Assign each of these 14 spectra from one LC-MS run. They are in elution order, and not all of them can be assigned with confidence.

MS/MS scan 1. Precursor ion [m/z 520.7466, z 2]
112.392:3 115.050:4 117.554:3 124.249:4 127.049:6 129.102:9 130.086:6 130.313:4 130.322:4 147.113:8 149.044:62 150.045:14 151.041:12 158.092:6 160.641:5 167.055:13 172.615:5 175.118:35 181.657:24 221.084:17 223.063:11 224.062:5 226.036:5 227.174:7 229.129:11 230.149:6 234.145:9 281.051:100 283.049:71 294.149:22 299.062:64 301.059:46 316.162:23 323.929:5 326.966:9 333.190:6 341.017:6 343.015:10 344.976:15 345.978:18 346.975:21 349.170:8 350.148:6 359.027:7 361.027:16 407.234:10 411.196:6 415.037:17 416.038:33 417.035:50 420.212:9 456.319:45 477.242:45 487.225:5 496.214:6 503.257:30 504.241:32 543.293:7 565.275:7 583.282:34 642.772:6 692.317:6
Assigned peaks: no assignments
Likeliest peptide: unknown

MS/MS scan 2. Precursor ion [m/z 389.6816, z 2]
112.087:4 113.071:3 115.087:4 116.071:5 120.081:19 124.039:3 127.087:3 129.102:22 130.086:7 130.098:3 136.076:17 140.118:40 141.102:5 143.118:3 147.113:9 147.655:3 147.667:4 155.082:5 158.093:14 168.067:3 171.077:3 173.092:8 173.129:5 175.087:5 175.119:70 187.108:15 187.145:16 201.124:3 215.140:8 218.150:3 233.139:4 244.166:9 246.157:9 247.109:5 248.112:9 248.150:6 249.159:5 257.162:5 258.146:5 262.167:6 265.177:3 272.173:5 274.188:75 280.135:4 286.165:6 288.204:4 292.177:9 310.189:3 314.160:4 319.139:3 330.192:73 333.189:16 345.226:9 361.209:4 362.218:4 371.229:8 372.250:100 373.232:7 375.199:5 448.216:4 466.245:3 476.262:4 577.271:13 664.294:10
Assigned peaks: no assignments
Likeliest peptide: no confident match

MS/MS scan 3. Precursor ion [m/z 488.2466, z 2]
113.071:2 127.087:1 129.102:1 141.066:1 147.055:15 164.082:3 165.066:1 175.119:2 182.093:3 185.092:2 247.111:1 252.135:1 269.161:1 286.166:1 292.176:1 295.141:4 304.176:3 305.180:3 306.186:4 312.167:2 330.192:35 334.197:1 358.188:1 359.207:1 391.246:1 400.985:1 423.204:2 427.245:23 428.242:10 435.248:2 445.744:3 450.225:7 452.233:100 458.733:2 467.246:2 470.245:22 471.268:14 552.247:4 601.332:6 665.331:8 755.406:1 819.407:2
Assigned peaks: no assignments
Likeliest peptide: none found

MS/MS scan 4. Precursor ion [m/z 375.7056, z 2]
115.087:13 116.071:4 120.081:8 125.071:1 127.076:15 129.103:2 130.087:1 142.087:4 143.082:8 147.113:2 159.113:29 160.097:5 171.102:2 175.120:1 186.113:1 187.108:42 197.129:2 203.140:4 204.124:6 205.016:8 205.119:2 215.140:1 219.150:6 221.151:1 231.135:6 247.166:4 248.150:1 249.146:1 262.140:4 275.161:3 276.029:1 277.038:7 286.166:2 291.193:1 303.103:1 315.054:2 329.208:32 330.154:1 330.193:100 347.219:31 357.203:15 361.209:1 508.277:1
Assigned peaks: no assignments
Likeliest peptide: no confident match

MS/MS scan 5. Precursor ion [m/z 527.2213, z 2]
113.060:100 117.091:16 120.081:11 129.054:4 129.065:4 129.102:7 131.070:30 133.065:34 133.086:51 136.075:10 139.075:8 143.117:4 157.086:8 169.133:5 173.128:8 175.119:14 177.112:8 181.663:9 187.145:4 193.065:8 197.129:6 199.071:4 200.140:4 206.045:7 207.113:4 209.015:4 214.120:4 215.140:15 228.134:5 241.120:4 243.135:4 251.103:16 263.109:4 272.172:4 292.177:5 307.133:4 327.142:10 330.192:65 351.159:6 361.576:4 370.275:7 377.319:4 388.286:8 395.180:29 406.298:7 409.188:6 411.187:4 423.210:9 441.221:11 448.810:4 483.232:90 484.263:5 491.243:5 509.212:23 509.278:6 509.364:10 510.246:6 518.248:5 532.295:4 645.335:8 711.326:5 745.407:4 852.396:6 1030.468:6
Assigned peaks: no assignments
Likeliest peptide: no reliable match

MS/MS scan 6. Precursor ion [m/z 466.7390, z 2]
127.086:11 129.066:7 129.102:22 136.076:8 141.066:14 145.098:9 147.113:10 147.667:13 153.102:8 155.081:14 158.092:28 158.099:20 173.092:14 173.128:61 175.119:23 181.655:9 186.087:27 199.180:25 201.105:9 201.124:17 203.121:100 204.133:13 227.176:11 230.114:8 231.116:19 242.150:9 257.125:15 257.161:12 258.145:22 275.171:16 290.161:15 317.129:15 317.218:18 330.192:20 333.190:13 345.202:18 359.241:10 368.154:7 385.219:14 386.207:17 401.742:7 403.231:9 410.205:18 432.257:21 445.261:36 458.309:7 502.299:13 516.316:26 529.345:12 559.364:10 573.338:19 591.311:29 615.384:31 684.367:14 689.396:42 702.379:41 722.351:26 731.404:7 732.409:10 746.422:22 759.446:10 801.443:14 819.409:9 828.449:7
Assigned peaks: y1 +K = 147.113, y2 +G = 204.133, y3 +A = 275.171, b2 +MV = 231.116, y1-H2O = 129.102, y3-H2O = 257.161, y3-NH3 = 258.145, a2 = 203.121
Likeliest peptide: MVLPC[Carbamidomethyl]GAGK
Assignment confidence: 0.60
Another precursor seems to contribute: NAMVLQQK (2+), giving b2 = 186.087, b3 = 317.129, y3 = 403.231, y4 = 516.316, y5 = 615.384, y6 = 746.422

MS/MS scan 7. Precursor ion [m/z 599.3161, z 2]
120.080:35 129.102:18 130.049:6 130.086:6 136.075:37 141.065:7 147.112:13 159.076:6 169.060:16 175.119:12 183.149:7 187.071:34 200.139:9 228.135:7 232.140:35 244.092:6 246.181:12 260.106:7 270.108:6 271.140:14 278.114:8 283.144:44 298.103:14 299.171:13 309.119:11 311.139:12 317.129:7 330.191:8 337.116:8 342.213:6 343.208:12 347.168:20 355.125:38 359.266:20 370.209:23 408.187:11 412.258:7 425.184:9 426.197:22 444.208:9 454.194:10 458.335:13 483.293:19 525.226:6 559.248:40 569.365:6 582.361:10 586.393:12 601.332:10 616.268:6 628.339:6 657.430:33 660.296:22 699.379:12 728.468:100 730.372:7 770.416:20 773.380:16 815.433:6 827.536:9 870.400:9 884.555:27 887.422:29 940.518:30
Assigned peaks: y1 +R = 175.119, y2 +G = 232.140, y3 +D = 347.168, y5 +DP = 559.248, b2-NH3 = 169.060
Likeliest peptide: NAAVLAVDPDGR
Assignment confidence: 0.30
Another precursor seems to contribute: FYNLTPDDGR (2+), giving b2 = 311.139, b3 = 425.184, y6 = 660.296, y7 = 773.380, y8 = 887.422

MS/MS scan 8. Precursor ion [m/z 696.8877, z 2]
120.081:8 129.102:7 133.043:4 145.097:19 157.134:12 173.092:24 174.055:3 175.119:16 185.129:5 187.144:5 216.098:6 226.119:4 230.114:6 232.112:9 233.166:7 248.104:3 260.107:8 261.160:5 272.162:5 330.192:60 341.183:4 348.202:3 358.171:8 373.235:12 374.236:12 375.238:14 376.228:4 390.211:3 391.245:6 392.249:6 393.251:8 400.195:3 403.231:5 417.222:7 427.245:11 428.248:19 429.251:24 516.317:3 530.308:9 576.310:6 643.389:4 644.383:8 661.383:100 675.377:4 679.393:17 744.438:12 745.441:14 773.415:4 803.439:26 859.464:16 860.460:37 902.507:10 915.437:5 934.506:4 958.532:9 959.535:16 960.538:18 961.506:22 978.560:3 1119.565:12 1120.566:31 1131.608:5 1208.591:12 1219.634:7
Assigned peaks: no assignments
Likeliest peptide: no confident match
Seems to contain ions of: TAVC[Carbamidomethyl]VDTILNQR (2+), giving b2 = 173.092, y1 = 175.119, b3 = 272.162, y3 = 417.222, y4 = 530.308, y5 = 643.389, y6 = 744.438, y7 = 859.464, y8 = 958.532

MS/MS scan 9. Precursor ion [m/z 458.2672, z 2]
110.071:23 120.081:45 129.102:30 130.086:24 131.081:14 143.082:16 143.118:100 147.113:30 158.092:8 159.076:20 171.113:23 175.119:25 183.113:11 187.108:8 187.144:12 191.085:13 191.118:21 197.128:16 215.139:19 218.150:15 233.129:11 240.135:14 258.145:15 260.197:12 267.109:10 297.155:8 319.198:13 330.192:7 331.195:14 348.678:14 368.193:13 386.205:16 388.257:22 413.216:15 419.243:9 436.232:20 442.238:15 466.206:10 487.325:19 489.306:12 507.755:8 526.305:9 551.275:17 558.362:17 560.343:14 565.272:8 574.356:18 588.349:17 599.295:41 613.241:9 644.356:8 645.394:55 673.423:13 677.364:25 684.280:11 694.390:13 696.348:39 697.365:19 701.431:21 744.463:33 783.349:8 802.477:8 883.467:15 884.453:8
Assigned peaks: y1 +K = 147.113, y2 +A = 218.150, y5 +DKV = 560.343, y6 +L = 673.423, y1-H2O = 129.102, y1-NH3 = 130.086
Likeliest peptide: GANLDKVAK
Assignment confidence: 0.70

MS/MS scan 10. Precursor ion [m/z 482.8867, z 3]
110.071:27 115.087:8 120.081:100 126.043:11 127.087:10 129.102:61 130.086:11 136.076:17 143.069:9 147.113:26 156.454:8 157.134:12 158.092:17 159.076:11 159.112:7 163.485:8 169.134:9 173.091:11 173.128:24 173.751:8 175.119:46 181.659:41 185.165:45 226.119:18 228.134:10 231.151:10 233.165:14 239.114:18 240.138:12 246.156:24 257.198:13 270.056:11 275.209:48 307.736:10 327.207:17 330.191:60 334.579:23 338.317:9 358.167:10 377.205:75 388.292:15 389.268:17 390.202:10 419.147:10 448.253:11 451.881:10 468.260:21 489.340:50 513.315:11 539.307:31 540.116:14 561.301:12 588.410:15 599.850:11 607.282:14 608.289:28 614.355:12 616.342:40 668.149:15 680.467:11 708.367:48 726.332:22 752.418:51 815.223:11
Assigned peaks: no assignments
Likeliest peptide: unassigned

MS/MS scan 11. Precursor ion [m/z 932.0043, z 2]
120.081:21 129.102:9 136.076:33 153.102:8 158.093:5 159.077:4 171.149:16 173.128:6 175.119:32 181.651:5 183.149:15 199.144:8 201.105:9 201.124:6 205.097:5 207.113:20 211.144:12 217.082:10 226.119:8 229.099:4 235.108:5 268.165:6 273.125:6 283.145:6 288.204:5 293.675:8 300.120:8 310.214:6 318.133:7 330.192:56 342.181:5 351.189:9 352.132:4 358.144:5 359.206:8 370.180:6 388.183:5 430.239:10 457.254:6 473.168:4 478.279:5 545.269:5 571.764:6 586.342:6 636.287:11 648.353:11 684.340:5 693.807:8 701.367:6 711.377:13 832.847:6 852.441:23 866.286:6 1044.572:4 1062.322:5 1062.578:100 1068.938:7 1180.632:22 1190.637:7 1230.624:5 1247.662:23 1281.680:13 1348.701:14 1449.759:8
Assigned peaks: y1 +R = 175.119, y4 +GPT = 430.239, y7 +PSP = 711.377, y12 = 1180.632, y13 +T = 1281.680, b2 +[Acetyl]-VM = 273.125, b3 +P = 370.180, y1-NH3 = 158.093, a3 = 342.181
Likeliest peptide: [Acetyl]-VMPLVTPTTAVPSPGPTR
Assignment confidence: 0.85
Precursor mass error: -1.7 ppm; Intensity explained: 15%; Bonds covered: 7 of 17; Order taken from the database: V1-M2, L4-V5, P7-V11, P12-P14, G15-T17
Another precursor seems to contribute: VVSETTGQPIGFGMSVVR (2+), giving b2 = 199.144, y6 = 648.353, y8 = 852.441, y10 = 1062.578, y11 = 1190.637, y12 = 1247.662, y13 = 1348.701, y14 = 1449.759

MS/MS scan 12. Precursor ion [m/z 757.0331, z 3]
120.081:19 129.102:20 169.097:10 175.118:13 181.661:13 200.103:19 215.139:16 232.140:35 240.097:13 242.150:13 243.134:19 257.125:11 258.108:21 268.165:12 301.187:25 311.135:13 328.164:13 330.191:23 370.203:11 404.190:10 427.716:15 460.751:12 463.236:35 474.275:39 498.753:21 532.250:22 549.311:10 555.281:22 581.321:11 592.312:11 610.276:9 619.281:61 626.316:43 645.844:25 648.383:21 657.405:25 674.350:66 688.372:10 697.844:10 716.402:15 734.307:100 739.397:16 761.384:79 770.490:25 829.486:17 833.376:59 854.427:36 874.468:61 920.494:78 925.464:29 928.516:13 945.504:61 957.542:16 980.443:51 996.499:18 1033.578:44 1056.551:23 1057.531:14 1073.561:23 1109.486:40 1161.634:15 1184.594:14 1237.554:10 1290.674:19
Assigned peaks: no assignments
Likeliest peptide: unassigned

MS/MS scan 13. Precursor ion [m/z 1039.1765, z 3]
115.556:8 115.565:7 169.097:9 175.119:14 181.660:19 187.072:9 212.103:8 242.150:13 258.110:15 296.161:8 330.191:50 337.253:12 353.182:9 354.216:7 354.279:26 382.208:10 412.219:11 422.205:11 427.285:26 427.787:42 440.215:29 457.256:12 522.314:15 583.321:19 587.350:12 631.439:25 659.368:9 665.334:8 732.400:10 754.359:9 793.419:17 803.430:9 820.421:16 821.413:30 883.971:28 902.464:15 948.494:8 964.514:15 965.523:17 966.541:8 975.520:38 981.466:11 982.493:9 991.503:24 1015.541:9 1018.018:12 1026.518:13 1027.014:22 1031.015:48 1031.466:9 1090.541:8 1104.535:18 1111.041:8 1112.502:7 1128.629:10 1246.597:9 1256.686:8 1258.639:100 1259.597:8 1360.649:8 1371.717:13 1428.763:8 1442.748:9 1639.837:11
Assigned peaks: no assignments
Likeliest peptide: no confident match
Seems to contain ions of: ALQPGGLADQLLAEDGLIER (2+), giving y1 = 175.119, y5 = 587.350, y8 = 902.464, y9 = 1015.541, y10 = 1128.629, y11 = 1256.686, y12 = 1371.717, y13 = 1442.748

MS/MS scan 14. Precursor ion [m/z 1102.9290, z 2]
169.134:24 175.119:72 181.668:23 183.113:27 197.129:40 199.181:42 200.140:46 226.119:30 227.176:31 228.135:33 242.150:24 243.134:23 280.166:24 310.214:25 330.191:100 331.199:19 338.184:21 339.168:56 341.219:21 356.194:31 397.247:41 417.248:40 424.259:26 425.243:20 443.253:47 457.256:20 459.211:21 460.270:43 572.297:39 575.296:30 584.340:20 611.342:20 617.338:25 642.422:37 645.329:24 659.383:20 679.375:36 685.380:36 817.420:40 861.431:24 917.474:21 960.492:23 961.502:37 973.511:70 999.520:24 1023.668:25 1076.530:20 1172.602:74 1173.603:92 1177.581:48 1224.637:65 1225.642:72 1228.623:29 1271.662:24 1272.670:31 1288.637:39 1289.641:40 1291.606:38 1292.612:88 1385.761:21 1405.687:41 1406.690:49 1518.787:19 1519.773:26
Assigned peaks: no assignments
Likeliest peptide: no peptide assigned
Seems to contain ions of: ILTDIELLDTDVSELDLER (2+), giving y1 = 175.119, b2 = 227.176, y3 = 417.248, b4 = 443.253, b6 = 685.380, y7 = 861.431, y11 = 1291.606

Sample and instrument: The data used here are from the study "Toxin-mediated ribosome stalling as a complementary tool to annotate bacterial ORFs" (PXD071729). The sample under study is from Mycobacterium tuberculosis H37Rv. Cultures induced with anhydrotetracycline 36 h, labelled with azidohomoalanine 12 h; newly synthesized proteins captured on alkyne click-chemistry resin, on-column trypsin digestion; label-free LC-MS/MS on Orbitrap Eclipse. Enzyme used for proteolysis: trypsin. Data acquired on Orbitrap Eclipse.